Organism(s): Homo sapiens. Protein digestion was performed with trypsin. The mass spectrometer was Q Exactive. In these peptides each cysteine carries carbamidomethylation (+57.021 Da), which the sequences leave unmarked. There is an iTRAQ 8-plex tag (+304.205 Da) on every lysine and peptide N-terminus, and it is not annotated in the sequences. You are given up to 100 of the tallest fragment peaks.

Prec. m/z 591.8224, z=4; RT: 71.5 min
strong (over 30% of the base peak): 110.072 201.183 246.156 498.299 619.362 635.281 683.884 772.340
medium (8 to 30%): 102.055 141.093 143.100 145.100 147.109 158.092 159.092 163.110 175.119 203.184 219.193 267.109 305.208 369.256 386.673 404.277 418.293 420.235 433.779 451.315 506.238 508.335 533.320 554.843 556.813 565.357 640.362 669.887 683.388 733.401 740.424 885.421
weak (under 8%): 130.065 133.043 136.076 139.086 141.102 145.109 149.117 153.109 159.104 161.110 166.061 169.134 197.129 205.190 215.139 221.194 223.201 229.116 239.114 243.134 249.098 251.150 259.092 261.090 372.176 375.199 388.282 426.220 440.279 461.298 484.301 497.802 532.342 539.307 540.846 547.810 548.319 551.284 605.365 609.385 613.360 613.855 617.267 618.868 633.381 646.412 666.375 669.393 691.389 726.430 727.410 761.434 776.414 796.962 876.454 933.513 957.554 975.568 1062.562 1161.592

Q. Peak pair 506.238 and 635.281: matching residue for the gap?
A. The match is glutamate (E): gap 129.043, residue mass 129.043.

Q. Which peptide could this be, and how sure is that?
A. KQ(+0.98)ELEEILHEMEAR - secure

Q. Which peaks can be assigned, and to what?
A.
mz,ion
102.055,imm. E
110.072,imm. H
158.092,y1-NH3
175.119,y1
215.139,internal EL-CO
239.114,internal HE-CO
243.134,internal EL
246.156,y2
249.098,internal HE-H2O
251.150,internal LH
259.092,internal Q(+0.98)E
261.090,internal EM
267.109,internal HE
369.256,b1++
372.176,internal Q(+0.98)EL
375.199,y3
386.673,y6++
433.779,b2++
498.299,b3++
506.238,y4
554.843,b4++
617.267,y5-H2O
619.362,b5++
635.281,y5
683.884,b6++
740.424,b7++
772.340,y6
796.962,b8++
885.421,y7

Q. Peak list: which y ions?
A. y1, y2, y3, y4, y5, y6 and y7.

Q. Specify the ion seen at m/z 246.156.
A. Assignment for m/z 246.156: y2, i.e. the last 2 residues (AR), charge 1+.

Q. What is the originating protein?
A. Myosin-11 (MYH11, P35749), residues 917 to 930.

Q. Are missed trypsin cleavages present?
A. It contains 1, located after K1.